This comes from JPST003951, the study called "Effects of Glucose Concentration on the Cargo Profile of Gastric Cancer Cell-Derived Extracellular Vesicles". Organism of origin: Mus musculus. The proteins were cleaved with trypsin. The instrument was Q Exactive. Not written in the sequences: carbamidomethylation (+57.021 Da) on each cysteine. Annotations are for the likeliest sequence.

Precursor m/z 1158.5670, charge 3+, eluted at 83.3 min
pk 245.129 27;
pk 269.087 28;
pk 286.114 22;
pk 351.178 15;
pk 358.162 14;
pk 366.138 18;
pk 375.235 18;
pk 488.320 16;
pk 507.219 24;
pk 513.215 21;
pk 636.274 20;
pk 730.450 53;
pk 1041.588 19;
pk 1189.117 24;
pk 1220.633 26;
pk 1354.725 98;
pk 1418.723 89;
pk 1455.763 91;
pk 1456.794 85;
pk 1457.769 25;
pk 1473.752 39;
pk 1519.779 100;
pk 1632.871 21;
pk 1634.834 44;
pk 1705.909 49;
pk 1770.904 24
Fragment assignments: int. PF 245.129, b3-NH3 269.087, b3 286.114, int. NVH 351.178, int. DEL 358.162, b4-NH3 366.138, y3 375.235, y4 488.320, b5-NH3 513.215, int. PFFDE 636.274, y6 730.450, y20^2+ 1220.633, y12-CH4SO 1354.725, y12 1418.723, y13 1519.779, y14 1632.871, y15-CH4SO 1705.909
Sequence: GNNPFFDELFFYNVHITPSELM[Oxidation]DEIISIR - 90%
Modifications: oxidation on M22 | Theoretical neutral mass: 3472.6649 Da | Precursor error: +4.1 ppm | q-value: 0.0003 | Source protein: Myoferlin (Myof, Q69ZN7) | Location: 236-264 | Protein's organism: Mus musculus | Observed mass: 3472.679 Da